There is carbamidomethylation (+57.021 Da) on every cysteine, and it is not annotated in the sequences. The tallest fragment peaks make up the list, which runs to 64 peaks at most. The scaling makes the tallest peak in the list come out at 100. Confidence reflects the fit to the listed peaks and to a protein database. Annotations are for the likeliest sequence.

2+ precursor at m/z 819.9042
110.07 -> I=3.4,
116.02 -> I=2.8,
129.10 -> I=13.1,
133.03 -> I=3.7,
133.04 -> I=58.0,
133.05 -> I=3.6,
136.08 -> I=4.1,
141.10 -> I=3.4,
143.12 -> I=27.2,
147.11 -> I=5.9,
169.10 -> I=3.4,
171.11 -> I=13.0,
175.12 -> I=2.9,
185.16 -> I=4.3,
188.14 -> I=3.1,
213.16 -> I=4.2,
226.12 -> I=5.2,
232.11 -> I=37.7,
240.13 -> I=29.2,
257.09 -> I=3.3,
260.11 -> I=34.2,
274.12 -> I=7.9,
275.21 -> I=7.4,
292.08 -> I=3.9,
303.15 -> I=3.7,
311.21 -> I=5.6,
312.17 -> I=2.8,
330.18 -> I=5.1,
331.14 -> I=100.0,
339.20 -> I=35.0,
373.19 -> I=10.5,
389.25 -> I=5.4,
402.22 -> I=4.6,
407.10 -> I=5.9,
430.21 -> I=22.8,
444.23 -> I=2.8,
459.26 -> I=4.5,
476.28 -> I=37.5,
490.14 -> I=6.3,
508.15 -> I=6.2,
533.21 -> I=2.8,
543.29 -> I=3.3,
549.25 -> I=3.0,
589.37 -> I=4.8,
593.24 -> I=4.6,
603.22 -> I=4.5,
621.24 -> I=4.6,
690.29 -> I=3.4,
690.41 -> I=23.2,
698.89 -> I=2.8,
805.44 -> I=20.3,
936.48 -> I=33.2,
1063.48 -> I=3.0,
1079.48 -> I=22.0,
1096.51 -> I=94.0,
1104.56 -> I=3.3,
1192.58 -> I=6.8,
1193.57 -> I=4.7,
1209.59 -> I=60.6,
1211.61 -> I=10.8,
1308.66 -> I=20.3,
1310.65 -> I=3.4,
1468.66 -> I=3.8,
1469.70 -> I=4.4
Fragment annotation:
m/z 331.14: b3
m/z 1096.51: y9
m/z 1209.59: y10
m/z 133.04: immonium C(cam)
m/z 232.11: int CV-CO
m/z 476.28: y4
m/z 260.11: int CV
m/z 936.48: y8
m/z 143.12: a2
m/z 690.41: y6
m/z 430.21: b4
m/z 1079.48: y9-NH3
m/z 805.44: y7
m/z 1308.66: y11
m/z 129.10: y1-H2O
m/z 171.11: b2
m/z 373.19: int ICV
m/z 274.12: int IC
m/z 275.21: y2
m/z 508.15: int CMDT
m/z 147.11: y1
m/z 407.10: int CMD
m/z 389.25: y3
m/z 330.18: int SNK
m/z 589.37: y5
m/z 402.22: a4
m/z 459.26: y4-NH3
m/z 185.16: int VI-CO
m/z 213.16: int VI
m/z 292.08: int CM
m/z 303.15: a3
m/z 543.29: b5
m/z 312.17: int SNK-H2O
Sequence: GICVICMDTISNKK, 99%
Chemical formula: C67H119N19O22S3; Intensity explained: 79%; Measured neutral mass: 1637.794 Da; Order not shown by the fragments: G1-I2

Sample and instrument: Experimental condition: material: cells. Enzyme: trypsin. Acquired on Orbitrap Fusion Lumos.